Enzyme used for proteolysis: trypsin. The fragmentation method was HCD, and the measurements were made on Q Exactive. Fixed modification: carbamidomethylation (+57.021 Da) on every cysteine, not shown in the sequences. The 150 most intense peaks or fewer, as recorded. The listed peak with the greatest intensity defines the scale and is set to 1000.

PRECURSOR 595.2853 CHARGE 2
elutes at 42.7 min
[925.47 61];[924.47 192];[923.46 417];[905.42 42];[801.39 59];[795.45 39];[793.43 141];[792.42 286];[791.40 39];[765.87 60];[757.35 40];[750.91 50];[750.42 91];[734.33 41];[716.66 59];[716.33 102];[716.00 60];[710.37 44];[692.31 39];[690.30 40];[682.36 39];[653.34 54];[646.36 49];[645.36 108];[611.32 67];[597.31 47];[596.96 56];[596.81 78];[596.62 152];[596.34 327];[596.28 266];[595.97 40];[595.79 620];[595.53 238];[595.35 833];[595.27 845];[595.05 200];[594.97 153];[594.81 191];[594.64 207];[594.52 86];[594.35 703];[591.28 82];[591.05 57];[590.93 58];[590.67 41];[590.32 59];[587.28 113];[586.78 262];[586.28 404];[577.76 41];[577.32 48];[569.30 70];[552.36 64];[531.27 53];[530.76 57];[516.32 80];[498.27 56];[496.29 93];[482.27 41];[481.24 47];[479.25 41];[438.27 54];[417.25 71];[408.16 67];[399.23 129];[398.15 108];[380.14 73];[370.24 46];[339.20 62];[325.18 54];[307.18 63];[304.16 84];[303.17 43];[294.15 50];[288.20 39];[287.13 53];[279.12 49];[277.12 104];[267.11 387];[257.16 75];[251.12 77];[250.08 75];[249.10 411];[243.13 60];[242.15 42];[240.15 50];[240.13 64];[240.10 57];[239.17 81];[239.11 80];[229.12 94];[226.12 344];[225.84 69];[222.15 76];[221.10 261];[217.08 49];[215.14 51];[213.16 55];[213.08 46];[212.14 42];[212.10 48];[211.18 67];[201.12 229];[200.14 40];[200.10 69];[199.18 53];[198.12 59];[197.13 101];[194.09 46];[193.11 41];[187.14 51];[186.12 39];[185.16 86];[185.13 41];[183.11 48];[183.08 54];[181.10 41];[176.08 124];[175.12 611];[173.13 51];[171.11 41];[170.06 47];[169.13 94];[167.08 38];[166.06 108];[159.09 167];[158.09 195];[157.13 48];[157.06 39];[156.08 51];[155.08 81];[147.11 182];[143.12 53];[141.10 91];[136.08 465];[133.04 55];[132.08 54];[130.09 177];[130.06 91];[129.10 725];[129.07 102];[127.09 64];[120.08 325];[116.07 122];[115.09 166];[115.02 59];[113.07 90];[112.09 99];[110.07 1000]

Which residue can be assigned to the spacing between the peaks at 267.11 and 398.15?
Spacing 131.04 -> methionine (M), residue mass 131.04.

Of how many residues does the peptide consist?
Residue count: 9.

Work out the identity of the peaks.
175.12 is y(1); 304.16 is y(2); 417.25 is y(3); 516.32 is y(4); 645.36 is y(5); 792.42 is y(6); 923.46 is y(7); 530.76 is y(8)++; 267.11 is b(2); 398.15 is b(3); 158.09 is y(1)-NH3; 287.13 is y(2)-NH3; 399.23 is y(3)-H2O; 249.10 is b(2)-H2O; 380.14 is b(3)-H2O; 239.11 is a(2); 586.28 is precursor-H2O++; 408.16 is MFE internal; 110.07 is imm(H); 112.09 is imm(R-NH3); 120.08 is imm(F); 586.78 is precursor-H2O++ isotope; 587.28 is precursor-H2O++ 2nd isotope; 646.36 is y(5) isotope; 793.43 is y(6) isotope; 924.47 is y(7) isotope; 925.47 is y(7) 2nd isotope

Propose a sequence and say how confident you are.
EHMFEVLER
Posterior probability: 99%

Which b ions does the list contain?
b2 and b3.

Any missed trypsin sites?
Zero missed sites.